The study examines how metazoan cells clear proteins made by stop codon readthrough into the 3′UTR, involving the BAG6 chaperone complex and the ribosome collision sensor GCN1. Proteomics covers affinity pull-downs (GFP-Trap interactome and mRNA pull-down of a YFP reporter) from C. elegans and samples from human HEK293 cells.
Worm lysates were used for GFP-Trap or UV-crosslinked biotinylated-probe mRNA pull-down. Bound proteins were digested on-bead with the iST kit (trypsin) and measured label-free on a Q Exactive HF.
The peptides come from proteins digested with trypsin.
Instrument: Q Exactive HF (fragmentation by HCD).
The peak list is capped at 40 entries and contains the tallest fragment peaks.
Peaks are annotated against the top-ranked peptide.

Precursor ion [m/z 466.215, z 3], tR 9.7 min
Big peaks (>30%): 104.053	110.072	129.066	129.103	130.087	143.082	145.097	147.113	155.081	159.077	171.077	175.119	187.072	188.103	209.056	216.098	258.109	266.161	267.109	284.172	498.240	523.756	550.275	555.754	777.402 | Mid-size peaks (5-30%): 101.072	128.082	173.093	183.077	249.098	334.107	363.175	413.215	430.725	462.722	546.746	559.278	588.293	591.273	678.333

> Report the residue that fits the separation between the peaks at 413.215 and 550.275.
The peaks are 137.060 apart, matching histidine (H) with residue mass 137.059.

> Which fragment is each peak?
y1 +K: 147.113
y2 +H: 284.172
y3 +E: 413.215
y4 +H: 550.275
y5 +Q: 678.333
y6 +V: 777.402
y7++ +M[Oxidation]: 462.722
y8++ +A: 498.240
y9++ +D: 555.754
y10++ +A: 591.273
b2 +NT: 216.098
y1-H2O: 129.103
y1-NH3: 130.087
y2-H2O: 266.161
y7-CH4SO++: 430.725
y9-CH4SO++: 523.756
y9-H2O++: 546.746
y10-CH4SO++: 559.278
a2: 188.103
int TA-CO: 145.097
int TA-H2O: 155.081
int AD-CO: 159.077
int TA: 173.093
int AD: 187.072
int HE-H2O: 249.098
int ADA: 258.109
int HE: 267.109
int DAM[Oxidation]: 334.107
imm Q: 101.072
imm M: 104.053
imm H: 110.072

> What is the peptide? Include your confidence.
NTADAM[Oxidation]VQHEHK (prob. 99%)

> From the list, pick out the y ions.
y1, y2, y3, y4, y5, y6, y7, y8, y9 and y10.

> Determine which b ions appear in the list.
b2.

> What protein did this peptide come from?
ATPase family AAA domain-containing protein 3 (atad-3, Q20748, Caenorhabditis elegans), residues 556 to 567.